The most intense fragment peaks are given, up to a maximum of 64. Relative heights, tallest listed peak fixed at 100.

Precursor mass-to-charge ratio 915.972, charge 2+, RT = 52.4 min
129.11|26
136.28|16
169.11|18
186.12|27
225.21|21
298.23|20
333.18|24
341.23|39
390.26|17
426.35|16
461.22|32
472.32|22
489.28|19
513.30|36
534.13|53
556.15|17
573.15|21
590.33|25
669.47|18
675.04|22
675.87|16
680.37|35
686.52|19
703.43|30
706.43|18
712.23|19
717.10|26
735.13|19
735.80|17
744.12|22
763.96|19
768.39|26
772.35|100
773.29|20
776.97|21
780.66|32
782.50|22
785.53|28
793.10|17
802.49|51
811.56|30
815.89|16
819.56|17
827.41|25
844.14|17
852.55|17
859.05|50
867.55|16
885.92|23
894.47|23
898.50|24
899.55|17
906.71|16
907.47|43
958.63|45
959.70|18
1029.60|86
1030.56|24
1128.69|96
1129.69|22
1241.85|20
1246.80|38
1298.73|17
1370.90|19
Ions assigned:
- y4, 489.28
- y7, 772.35
- y9, 958.63
- y10, 1029.60
- y11, 1128.69
- y12, 1241.85
- y13, 1370.90
- y17²⁺, 859.05
- b2, 186.12
- b3, 333.18
- b4, 390.26
- b5, 461.22
- b6, 590.33
- b7, 703.43
- b8, 802.49
- y4-NH3, 472.32
- b2-NH3, 169.11
- b8-NH3, 785.53
- y7 M+1, 773.29
- y9 M+1, 959.70
- y10 M+1, 1030.56
- y11 M+1, 1129.69
Proposed peptide: NAFGAEIVASVPADEKGR
Assignment confidence: near certain, 99%
Modified residues: none | Monoisotopic mass: 1829.9272 Da | Cleavages seen: 11 of 17 | Order taken from the database: S10-V11, P12-D14, E15-R18

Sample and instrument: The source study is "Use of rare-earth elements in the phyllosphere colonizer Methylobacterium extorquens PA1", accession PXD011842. Organism: Methylorubrum extorquens PA1. Sample details: strain: PA1; material: bacterial cells. Proteins were subjected to digestion with trypsin. Instrument: Orbitrap Fusion (fragmentation by HCD). MS2 resolution: low (0.5 m/z tolerance).